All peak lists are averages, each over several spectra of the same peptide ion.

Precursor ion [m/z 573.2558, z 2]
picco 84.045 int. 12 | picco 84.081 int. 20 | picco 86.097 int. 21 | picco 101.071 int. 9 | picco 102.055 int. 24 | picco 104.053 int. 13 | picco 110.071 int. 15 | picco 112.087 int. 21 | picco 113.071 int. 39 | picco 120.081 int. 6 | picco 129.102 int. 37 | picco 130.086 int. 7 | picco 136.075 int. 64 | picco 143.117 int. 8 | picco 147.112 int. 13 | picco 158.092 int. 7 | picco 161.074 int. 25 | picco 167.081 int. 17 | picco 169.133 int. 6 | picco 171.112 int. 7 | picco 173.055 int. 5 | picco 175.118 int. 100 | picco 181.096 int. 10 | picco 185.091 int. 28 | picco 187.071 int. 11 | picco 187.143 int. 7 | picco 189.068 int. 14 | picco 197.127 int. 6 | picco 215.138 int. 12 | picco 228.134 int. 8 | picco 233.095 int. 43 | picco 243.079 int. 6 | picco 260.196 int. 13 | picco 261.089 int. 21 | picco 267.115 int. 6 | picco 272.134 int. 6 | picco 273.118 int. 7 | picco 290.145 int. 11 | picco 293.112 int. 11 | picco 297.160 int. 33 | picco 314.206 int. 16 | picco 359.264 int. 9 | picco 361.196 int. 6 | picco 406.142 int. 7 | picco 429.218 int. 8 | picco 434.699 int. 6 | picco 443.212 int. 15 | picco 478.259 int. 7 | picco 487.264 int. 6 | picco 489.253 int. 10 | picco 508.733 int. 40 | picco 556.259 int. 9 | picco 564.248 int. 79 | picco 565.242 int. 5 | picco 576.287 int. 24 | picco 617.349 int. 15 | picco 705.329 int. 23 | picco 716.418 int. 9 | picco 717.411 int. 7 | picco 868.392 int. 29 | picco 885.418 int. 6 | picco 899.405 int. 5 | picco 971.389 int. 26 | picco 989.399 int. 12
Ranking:
1. EMYEFRDR	0.99
Modifications: none | Molecular formula: C49H72N14O16S | Calculated mass: 1144.4971 Da | Share of listed intensity explained: 58% | Bonds covered: 5 of 7 | From protein: Sulfate adenylyltransferase subunit 2 (cysD, P21156) | Position in protein: 71-78 | Protein's organism: Escherichia coli
Marked peaks: immonium E-H2O (84.045); a1 (102.055); immonium M (104.053); immonium R-NH3 (112.087); immonium F (120.081); immonium Y (136.075); y1-NH3 (158.092); y1 (175.118); a2 (233.095); b2-H2O (243.079); b2 (261.089); y2-H2O (272.134); y2-NH3 (273.118); y2 (290.145); internal-YE (293.112); y4++ (297.160); b3-H2O (406.142); y3-NH3 (429.218); y6-NH3++ (434.699); y6++ (443.212); y7++ (508.733); parent-H2O++ (564.248); y4-NH3 (576.287); y5-NH3 (705.329); y6-NH3 (868.392); y6 (885.418); b7 (971.389)

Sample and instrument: The sample originates from Escherichia coli. Fragmentation technique: HCD.